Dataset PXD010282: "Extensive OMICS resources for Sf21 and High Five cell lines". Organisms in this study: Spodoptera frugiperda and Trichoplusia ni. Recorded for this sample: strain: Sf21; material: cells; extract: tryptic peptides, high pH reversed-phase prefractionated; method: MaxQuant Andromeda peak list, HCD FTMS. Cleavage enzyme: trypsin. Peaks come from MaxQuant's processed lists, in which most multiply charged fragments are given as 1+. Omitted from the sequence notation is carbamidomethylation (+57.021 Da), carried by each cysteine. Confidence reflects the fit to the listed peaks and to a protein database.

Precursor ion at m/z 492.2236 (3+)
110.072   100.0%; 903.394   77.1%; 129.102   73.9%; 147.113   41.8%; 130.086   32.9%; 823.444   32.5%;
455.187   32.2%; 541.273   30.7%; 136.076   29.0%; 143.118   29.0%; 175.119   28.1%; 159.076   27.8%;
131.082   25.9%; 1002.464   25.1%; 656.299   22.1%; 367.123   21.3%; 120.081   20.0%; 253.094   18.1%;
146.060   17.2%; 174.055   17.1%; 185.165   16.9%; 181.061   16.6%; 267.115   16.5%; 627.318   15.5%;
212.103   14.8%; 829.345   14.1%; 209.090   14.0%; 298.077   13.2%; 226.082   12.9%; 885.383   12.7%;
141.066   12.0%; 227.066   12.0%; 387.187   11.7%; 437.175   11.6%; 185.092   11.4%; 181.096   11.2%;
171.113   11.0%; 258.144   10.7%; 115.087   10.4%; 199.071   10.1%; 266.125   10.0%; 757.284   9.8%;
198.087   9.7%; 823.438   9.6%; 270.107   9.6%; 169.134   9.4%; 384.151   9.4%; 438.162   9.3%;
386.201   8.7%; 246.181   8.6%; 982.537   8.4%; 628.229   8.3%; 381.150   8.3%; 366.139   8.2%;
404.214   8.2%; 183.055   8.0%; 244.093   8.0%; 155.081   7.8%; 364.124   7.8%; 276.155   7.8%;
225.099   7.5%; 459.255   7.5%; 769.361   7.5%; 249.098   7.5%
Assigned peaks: 147.113 (y1), 276.155 (y2), 404.214 (y3), 541.273 (y4), 656.299 (y5), 903.394 (y7), 1002.464 (y8), 244.093 (b2), 129.102 (y1-H2O), 130.086 (y1-NH3), 258.144 (y2-H2O), 386.201 (y3-H2O), 387.187 (y3-NH3), 829.345 (y6-NH3), 885.383 (y7-H2O), 226.082 (b2-H2O), 227.066 (b2-NH3), 384.151 (b4-H2O), 455.187 (b5-H2O), 131.082 (AS-CO internal), 141.066 (AS-H2O internal), 143.118 (AV-CO internal), 159.076 (AS internal), 171.113 (AV internal), 225.099 (DH-CO internal), 253.094 (DH internal), 266.125 (HQ internal), 381.150 (DHQ internal), 110.072 (imm(H))
Hits: {"QDASAVGW[Trp->Kynurenin]DHQEK": "90%"}
Modified residues: oxidation to kynurenine on W8
Monoisotopic mass: 1473.6484 Da
Precursor error: +0.4 ppm
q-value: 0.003
Observed mass: 1473.649 Da
Stretches of unproven order: Q1-D2, A3-A5, G7-W8